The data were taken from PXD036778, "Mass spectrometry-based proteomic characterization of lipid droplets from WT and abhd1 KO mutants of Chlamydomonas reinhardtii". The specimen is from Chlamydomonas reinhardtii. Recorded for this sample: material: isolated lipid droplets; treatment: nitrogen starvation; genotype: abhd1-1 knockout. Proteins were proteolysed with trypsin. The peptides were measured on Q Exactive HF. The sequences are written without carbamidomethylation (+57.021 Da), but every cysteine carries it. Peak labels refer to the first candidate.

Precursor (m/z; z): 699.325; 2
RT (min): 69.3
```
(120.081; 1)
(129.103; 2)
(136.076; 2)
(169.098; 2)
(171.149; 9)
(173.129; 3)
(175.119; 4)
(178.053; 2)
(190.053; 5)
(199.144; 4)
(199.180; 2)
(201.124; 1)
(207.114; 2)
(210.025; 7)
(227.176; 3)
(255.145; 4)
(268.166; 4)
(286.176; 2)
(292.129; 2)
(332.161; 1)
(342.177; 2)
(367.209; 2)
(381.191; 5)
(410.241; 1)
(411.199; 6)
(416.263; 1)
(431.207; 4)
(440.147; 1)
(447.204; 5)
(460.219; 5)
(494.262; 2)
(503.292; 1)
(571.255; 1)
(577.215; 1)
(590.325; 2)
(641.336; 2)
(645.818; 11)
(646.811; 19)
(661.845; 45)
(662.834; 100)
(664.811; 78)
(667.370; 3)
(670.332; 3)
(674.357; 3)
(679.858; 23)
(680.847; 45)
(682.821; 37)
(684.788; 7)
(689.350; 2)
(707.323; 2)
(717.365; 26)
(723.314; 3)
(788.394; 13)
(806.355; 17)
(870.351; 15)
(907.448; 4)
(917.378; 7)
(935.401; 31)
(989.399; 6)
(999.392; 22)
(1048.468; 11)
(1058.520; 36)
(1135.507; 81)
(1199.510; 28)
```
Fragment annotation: y3 +HM(ox)K 431.207, y5 +FE 707.323, y6 +M(diox) 870.351, y7 +E 999.392, y9 +SI 1199.510, b2 +VV 199.144, b3 +S 286.176, y1-H2O 129.103, y3-CH4SO 367.209, y6-CH4SO 806.355, y9-CH4SO 1135.507, b3-H2O 268.166, a2 171.149, imm. F 120.081
Proposed sequence: VVSIEM(diox)FEHM(ox)K
Probability: 40%
Could also be: -
Measured neutral mass: 1396.635 Da